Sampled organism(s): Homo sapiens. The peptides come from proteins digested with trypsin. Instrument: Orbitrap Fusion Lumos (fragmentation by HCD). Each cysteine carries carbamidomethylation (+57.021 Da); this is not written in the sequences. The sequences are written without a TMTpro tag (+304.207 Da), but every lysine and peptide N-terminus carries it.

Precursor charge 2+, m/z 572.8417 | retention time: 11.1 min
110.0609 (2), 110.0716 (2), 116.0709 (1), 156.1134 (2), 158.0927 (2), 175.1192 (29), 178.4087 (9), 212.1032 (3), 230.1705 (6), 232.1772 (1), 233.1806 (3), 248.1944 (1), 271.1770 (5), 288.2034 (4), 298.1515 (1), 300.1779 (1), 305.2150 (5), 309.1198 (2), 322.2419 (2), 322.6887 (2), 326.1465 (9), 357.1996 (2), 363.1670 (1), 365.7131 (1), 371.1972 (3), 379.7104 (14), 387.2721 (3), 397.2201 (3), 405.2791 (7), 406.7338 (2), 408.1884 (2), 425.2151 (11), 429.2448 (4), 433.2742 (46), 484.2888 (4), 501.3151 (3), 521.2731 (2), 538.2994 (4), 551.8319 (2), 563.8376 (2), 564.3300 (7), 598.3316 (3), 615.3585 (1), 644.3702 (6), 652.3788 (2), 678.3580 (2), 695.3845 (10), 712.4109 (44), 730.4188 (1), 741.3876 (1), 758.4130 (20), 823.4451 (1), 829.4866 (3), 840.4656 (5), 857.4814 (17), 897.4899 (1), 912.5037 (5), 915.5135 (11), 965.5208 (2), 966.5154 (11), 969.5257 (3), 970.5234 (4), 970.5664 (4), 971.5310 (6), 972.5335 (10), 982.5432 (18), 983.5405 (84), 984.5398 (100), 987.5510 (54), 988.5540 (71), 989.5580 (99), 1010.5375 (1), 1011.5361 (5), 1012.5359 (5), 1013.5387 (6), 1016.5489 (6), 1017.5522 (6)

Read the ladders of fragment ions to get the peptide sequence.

Neutral mass 1143.669 Da (precursor m/z 572.8417, 2+).

Here is the y series, read from the C-terminus and starting from water plus a proton (19.018):
y1 175.1192: +156.1014 = R
y2 288.2034: +113.0842 = L/I
y3 387.2721: +99.0687 = V
y4 501.3151: +114.0430 = N
y5 615.3585: +114.0434 = N
y6 712.4109: +97.0524 = P
From the end of the y ladder to the whole peptide (MH+): 432.27 = Q with the terminal +304.21

Series: b; read from: N-terminus; start: a proton (1.007):
b1 433.2742: +432.2669 = Q with the terminal +304.21
b3 644.3702: +211.0960 = a gap (could be N + P, in either order)
b4 758.4130: +114.0428 = N
b5 857.4814: +99.0684 = V
b6 970.5664: +113.0850 = L/I
Last b -> MH+ - H2O (whole peptide): 156.10 = R

For the matched peptide, QPNNVIR, the calculated mass is 1143.668 Da. The ladders do not distinguish L from I.

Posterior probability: 0.99
Labelled peaks: b1 at 433.27, y6 at 712.41, y1 at 175.12, b4 at 758.41, b5 at 857.48, internal PNNV at 425.22, y6-NH3 at 695.38, internal PNN at 326.15, a1 at 405.28, precursor-NH3²⁺ at 564.33, b3 at 644.37, y2-NH3 at 271.18, cleaved tag at 305.22, internal PNNVI at 538.30, y4-NH3 at 484.29, y2 at 288.20, b6 at 970.57, a5 at 829.49, y5-NH3 at 598.33, y4 at 501.32, y3 at 387.27, y1-NH3 at 158.09, precursor-H2O²⁺ at 563.84, b4-NH3 at 741.39, y5 at 615.36, a4 at 730.42